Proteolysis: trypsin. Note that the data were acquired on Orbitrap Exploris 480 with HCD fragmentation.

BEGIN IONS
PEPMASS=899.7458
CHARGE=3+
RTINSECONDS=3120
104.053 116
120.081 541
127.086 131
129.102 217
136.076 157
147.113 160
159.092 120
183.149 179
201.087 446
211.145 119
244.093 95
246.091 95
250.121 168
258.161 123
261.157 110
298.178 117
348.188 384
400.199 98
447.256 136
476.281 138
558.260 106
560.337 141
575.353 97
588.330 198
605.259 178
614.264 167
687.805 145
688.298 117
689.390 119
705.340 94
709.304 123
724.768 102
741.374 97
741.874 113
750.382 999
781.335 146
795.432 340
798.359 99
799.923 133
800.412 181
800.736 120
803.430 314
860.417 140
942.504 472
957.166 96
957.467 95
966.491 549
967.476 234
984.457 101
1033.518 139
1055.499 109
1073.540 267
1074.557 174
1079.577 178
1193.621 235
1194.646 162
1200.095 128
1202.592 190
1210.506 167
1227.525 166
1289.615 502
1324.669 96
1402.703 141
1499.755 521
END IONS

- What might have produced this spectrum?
  (pyro)-QNFEAHAWAGDFM(ox)NLYNELVSNK, near certain

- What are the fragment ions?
  y1 = 147.113 | y2 = 261.157 | y3 = 348.188 | y4 = 447.256 | y5 = 560.337 | y6 = 689.390 | y7 = 803.430 | y8 = 966.491 | y9 = 1079.577 | y10 = 1193.621 | b7 = 781.335 | b11 = 1210.506 | y1-H2O = 129.102 | internal AGD = 244.093 | Imm-M = 104.053 | Imm-F = 120.081 | Imm-Y = 136.076 | Imm-W = 159.092
Apparently also in the isolation window: AEVPLSEMFGYVTSLR, charge 2, m/z 899.96; its peaks: b2 = 201.087 | y4 = 476.281 | y5 = 575.353 | y8 = 942.504 | y10 = 1202.592 | y12 = 1402.703 | y13 = 1499.755